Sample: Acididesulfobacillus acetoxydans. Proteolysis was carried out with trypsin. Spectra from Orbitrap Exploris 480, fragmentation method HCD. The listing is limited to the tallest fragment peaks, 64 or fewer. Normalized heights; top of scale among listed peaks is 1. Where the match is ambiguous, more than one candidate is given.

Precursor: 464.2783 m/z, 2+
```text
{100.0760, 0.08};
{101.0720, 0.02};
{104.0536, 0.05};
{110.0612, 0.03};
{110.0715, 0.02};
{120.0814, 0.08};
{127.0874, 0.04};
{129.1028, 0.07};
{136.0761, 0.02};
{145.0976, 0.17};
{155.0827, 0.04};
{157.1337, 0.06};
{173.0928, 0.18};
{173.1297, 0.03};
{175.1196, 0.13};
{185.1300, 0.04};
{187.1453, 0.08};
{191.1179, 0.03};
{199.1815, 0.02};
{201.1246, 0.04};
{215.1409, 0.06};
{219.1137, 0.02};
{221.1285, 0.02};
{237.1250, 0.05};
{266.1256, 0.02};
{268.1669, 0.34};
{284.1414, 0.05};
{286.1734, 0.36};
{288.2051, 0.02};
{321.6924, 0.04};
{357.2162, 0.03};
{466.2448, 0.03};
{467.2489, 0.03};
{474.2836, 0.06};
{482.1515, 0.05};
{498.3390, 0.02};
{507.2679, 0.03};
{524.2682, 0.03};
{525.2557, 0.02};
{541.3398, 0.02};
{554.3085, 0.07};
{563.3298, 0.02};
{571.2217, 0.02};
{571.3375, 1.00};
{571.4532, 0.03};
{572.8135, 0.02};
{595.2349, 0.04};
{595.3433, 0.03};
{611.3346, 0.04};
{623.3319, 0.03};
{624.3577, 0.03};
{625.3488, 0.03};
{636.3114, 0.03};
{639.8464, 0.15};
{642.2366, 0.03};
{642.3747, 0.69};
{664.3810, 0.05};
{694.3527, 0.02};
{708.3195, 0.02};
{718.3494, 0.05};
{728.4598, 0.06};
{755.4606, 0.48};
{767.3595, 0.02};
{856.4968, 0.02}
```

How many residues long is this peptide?
Number of residues: 8.

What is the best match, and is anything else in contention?
1. ATIAPWIR	99%

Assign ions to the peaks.
145.0976: a2, 155.0827: b2-H2O, 157.1337: int. IA-CO, 173.0928: b2, 175.1196: y1, 185.1300: int. IA, 187.1453: int. TI-CO, 215.1409: int. TI, 268.1669: b3-H2O, 284.1414: int. PW, 286.1734: b3, 288.2051: y2, 321.6924: y5(2+), 357.2162: b4, 474.2836: y3, 554.3085: y4-NH3, 571.3375: y4, 625.3488: y5-NH3, 642.3747: y5, 755.4606: y6

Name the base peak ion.
It is y4 at m/z 571.3375: the last 4 residues (PWIR), charge 1+.

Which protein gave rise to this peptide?
Nitrate reductase (DEACI_1358, A0A8S0Y2E4), residues 157 to 164 (not unique: other genes encoding it, 1).

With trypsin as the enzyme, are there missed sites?
Missed sites: 0.

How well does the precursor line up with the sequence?
By calculation the m/z is 464.2742, which means an error of +8.9 ppm.